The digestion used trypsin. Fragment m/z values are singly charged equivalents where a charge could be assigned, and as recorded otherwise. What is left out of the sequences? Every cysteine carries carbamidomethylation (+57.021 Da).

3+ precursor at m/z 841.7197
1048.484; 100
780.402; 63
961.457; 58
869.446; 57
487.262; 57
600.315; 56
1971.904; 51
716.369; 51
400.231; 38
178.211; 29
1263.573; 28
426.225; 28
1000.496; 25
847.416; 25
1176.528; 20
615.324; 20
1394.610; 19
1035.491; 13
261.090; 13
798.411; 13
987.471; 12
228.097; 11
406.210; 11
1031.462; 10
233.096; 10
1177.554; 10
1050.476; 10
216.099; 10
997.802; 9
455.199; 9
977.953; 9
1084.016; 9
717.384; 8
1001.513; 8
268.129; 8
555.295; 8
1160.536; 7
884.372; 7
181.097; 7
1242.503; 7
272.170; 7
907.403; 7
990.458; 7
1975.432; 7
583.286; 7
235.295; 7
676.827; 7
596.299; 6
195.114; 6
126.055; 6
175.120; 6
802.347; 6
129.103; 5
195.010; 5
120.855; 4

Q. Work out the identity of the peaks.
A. y9 (1048.484), y8 (961.457), y4 (487.262), int. PPPPPN (600.315), y18 (1971.904), y6 (716.369), y3 (400.231), y11 (1263.573), y7 (847.416), y10 (1176.528), y5 (615.324), y12 (1394.610), b2 (261.090), int. PPPN (406.210), y9-NH3 (1031.462), a2 (233.096), int. SQ (216.099), b4 (455.199), y18-NH3^2 (977.953), int. PP (195.114), y1 (175.120)

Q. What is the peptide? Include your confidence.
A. MEPPPPPNPTAMSQSNMTQSPQR
ID confidence: 0.99

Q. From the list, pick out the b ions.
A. b2 and b4.

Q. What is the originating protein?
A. Tight junction protein ZO-1 isoform X1 (LOC118277837, A0A9R0DGR8, Spodoptera frugiperda), residues 1115 to 1137 (shared; other genes: 2).

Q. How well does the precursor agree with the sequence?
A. Calculated m/z: 841.7190; error: +0.8 ppm.